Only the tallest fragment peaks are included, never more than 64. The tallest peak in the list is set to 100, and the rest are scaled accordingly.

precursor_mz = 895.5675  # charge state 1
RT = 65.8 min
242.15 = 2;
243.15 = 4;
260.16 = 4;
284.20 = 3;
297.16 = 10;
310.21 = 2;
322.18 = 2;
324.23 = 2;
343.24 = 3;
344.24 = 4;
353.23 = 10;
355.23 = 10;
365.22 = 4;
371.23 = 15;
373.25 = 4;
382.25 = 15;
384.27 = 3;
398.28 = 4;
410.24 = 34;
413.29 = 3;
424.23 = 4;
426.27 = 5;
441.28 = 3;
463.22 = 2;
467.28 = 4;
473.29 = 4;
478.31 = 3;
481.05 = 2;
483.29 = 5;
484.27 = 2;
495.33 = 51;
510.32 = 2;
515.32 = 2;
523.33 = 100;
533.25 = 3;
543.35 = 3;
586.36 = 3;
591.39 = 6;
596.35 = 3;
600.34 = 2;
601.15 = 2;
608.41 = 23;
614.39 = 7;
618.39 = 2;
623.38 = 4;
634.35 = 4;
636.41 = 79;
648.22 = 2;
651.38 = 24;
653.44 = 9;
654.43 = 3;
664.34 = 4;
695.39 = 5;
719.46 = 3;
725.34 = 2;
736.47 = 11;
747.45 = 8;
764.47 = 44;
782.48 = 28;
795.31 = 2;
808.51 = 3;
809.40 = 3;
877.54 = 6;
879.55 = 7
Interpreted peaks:
y(2) +QL: 260.16
y(3) +L: 373.25
y(5) +GL: 543.35
y(6) +A: 614.39
y(8) +PA: 782.48
b(4): 353.23
b(5) +G: 410.24
b(6) +L: 523.33
b(7) +L: 636.41
b(8) +Q: 764.47
y(2)-H2O: 242.15
y(3)-H2O: 355.23
b(7)-H2O: 618.39
b(8)-NH3: 747.45
a(5): 382.25
a(6): 495.33
a(7): 608.41
a(8): 736.47
prec-H2O: 877.54
int(GLL): 284.20
int(PAAG): 297.16
Top candidate: LPAAGLLQL (prob. 0.98)
PTMs: none; Formula: C42H74N10O11; Precursor error: +7.1 ppm; Intensity explained: 72%; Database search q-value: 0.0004; Measured neutral mass: 894.560 Da

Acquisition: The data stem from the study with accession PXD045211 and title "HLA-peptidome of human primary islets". Sample: Homo sapiens. Recorded for this sample: material: pancreatic islets; clinical group: non-diabetic donor; treatment: none (untreated); extract: HLA class I-bound peptides (W6/32 immunoprecipitation). Keep in mind that nobody digested this sample with a protease before measuring it. The experiment used timsTOF SCP as its mass spectrometer.